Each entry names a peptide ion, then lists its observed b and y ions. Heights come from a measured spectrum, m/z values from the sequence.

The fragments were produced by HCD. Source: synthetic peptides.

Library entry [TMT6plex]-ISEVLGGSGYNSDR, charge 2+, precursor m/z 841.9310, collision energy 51
175.1190 [999][y(1)] 290.1459 [80][y(2)] 343.2543 [579][b(1)] 377.1779 [50][y(3)] 430.2863 [509][b(2)]
491.2209 [30][y(4)] 559.3289 [849][b(3)] 654.2842 [10][y(5)] 658.3973 [270][b(4)] 711.3057 [10][y(6)]
771.4814 [50][b(5)] 828.5028 [30][b(6)] 885.5243 [20][b(7)] 912.3806 [10][y(9)]

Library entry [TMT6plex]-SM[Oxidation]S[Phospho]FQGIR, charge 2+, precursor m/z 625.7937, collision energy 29
175.1190 [979][y(1)] 288.2030 [150][y(2)] 317.2022 [170][b(1)] 345.2245 [579][y(3)] 464.2376 [60][b(2)]
473.2831 [230][y(4)] 620.3515 [999][y(5)] 906.3630 [140][b(5)] 963.3845 [60][b(6)] 1076.4685 [120][b(7)]

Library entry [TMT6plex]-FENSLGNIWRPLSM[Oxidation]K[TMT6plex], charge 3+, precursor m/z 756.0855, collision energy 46
376.2757 [679][y(1)] 377.2386 [569][b(1)] 506.2812 [569][b(2)] 523.3112 [60][y(2)] 620.3242 [549][b(3)]
707.3562 [859][b(4)] 723.4272 [40][y(4)] 723.8882 [120][b(10)++] 772.4146 [20][b(11)++] 820.4402 [310][b(5)]
828.9566 [40][b(12)++] 872.4726 [30][b(13)++] 877.4617 [450][b(6)] 991.5046 [999][b(7)] 1104.5887 [260][b(8)]
1290.6680 [80][b(9)] 1543.8219 [40][b(11)] 1890.9734 [50][b(14)]

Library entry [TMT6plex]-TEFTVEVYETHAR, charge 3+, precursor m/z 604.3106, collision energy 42
175.1190 [420][y(1)] 192.1111 [50][y(3)++] 242.6350 [40][y(4)++] 246.1561 [160][y(2)] 331.2179 [160][b(1)]
383.2150 [140][y(3)] 388.6879 [30][y(6)++] 460.2605 [859][b(2)] 484.2627 [490][y(4)] 607.3289 [709][b(3)]
613.3052 [430][y(5)] 708.3766 [999][b(4)] 776.3686 [599][y(6)] 807.4450 [370][b(5)] 875.4370 [280][y(7)]
936.4876 [420][b(6)] 1004.4796 [200][y(8)] 1035.5560 [40][b(7)] 1103.5480 [40][y(9)]

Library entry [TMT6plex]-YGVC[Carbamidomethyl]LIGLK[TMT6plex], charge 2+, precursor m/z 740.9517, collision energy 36
376.2757 [969][y(1)] 393.2336 [480][b(1)] 450.2550 [410][b(2)] 489.3598 [220][y(2)] 546.3813 [999][y(3)]
549.3234 [410][b(3)] 659.4653 [500][y(4)] 709.3541 [420][b(4)] 772.5494 [200][y(5)] 822.4381 [629][b(5)]
932.5800 [470][y(6)] 935.5222 [500][b(6)] 992.5436 [390][b(7)] 1031.6484 [120][y(7)] 1088.6699 [509][y(8)]
1105.6277 [280][b(8)]

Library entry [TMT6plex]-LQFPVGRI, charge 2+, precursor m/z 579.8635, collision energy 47
132.1019 [20][y(1)] 271.1765 [230][y(5)++] 288.2030 [40][y(2)] 343.2543 [420][b(1)] 345.2245 [50][y(3)]
444.2929 [20][y(4)] 471.3128 [999][b(2)] 514.3162 [20][b(7)++] 541.3456 [140][y(5)] 618.3813 [819][b(3)]
688.4141 [80][y(6)] 715.4340 [40][b(4)] 814.5024 [50][b(5)] 816.4727 [170][y(7)]

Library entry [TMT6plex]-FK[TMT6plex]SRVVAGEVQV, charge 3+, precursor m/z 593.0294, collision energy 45
118.0863 [250][y(1)] 246.1448 [50][y(2)] 367.7519 [30][b(2)++] 377.2386 [50][b(1)] 411.2679 [40][b(3)++]
489.3185 [170][b(4)++] 538.8527 [50][b(5)++] 588.3869 [110][b(6)++] 623.9055 [130][b(7)++] 652.4162 [370][b(8)++]
716.9374 [999][b(9)++] 734.4965 [20][b(2)] 766.4717 [40][b(10)++] 830.5010 [10][b(11)++] 1303.8251 [10][b(8)]
1432.8677 [20][b(9)]